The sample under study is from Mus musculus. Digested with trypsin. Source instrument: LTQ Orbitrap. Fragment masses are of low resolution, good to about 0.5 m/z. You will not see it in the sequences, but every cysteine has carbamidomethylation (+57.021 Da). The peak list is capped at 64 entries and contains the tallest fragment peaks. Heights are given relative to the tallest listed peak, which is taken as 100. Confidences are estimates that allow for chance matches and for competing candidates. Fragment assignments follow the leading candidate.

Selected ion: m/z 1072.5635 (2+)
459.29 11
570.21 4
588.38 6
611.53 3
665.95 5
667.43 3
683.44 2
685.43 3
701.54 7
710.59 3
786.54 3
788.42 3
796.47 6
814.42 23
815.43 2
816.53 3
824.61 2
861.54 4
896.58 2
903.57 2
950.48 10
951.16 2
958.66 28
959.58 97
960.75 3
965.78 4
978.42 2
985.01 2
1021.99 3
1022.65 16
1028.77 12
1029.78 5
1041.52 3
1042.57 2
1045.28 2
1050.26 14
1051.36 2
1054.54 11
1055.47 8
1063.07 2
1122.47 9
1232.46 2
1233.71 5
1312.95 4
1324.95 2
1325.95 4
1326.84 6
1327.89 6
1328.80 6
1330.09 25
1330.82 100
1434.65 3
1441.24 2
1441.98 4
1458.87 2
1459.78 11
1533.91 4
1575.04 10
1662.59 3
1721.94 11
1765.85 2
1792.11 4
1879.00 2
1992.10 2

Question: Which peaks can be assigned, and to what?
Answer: {"y(5)": 611.53, "y(6) +V": 710.59, "y(7) +N": 824.61, "y(9) +PT": 1022.65, "y(11) +PN": 1233.71, "y(12) +P": 1330.82, "y(12)++": 665.95, "y(13) +E": 1459.78, "y(14) +D": 1575.04, "y(15) +F": 1721.94, "y(15)++": 861.54, "y(17)++ +PV": 959.58, "b(6)": 685.43, "b(7) +E": 814.42, "b(10) +PPN": 1122.47, "b(14)": 1533.91, "b(16) +EE": 1792.11, "b(17) +S": 1879.00, "b(18) +L": 1992.10, "y(17)-H2O++": 950.48, "b(6)-H2O": 667.43, "b(7)-H2O": 796.47, "a(7)": 786.54, "b(7) iso1": 815.43}

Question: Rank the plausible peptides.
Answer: ILPVFDEPPNPTNVEESLK[Label:13C(6)]
Probability correct: 99%